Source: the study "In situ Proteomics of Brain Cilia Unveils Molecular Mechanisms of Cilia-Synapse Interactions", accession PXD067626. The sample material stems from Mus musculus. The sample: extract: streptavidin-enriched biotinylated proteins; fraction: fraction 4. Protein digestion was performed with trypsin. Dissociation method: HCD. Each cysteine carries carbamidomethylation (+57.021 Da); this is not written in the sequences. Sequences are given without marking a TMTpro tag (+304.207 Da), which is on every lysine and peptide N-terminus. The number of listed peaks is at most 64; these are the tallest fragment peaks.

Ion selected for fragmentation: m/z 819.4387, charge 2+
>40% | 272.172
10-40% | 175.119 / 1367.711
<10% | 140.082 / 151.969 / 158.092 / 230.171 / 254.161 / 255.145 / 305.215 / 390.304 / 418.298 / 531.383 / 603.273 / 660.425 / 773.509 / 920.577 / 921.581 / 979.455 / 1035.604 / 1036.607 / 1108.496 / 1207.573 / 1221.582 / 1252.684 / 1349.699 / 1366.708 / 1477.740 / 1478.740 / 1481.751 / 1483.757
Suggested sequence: LLELFDSEDPR (prob. 99%)
PTMs: only the fixed ones | Share of listed intensity explained: 70% | Bonds covered: 8 of 10 | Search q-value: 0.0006 | Measured neutral mass: 1636.863 Da | Termini: one end was not made by the enzyme
Interpreted peaks: y1-NH3 (158.092), y1 (175.119), y2-H2O (254.161), y2-NH3 (255.145), y2 (272.172), tag ion (305.215), a1 (390.304), b1 (418.298), b2 (531.383), y5 (603.273), b3 (660.425), b4 (773.509), b5 (920.577), b6 (1035.604), b9 (1366.708)